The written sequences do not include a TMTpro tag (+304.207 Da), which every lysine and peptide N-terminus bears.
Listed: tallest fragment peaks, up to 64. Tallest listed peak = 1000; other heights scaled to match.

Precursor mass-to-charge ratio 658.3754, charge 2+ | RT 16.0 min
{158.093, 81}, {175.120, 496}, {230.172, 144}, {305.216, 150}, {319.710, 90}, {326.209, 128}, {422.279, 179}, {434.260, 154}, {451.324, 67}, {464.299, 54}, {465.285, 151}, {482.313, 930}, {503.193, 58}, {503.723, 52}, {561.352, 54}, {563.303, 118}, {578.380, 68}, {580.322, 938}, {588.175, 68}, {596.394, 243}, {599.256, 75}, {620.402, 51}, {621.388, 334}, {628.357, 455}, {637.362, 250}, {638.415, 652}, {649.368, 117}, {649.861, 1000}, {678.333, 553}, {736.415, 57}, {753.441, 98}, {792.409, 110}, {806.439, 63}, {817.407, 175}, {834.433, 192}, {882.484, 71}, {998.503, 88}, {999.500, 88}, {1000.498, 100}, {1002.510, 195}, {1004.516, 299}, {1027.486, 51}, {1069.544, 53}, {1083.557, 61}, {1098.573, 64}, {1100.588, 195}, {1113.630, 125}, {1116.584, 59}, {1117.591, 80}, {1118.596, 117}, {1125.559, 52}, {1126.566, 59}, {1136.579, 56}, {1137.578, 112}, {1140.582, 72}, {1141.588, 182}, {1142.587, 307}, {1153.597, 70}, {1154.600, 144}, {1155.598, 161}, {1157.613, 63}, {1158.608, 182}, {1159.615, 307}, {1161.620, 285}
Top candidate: EEDRPPLR
Match probability: 0.98
Modifications: only the fixed ones
Molecular formula: C50[13C]7H95N15[15N]2O18
Calculated mass: 1314.7217 Da
Mass error: +11.1 ppm
Intensity explained: 46%
Species: Mus musculus
Neutral mass: 1314.736 Da
Residues whose order the peaks leave open: P5-L7
Ions assigned:
m/z 649.861: parent-NH3 2+
m/z 482.313: y4
m/z 638.415: y5
m/z 678.333: b3
m/z 175.120: y1
m/z 621.388: y5-NH3
m/z 834.433: b4
m/z 817.407: b4-NH3
m/z 434.260: b1
m/z 465.285: y4-NH3
m/z 305.216: cleaved tag
m/z 563.303: b2
m/z 649.368: parent-H2O 2+
m/z 753.441: y6
m/z 319.710: y5 2+
m/z 158.093: y1-NH3
m/z 882.484: y7
m/z 806.439: a4
m/z 736.415: y6-NH3
m/z 464.299: y4-H2O

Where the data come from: Species sampled: Mus musculus. For digestion, trypsin was used. MS/MS on Orbitrap Exploris 480, fragmentation by HCD.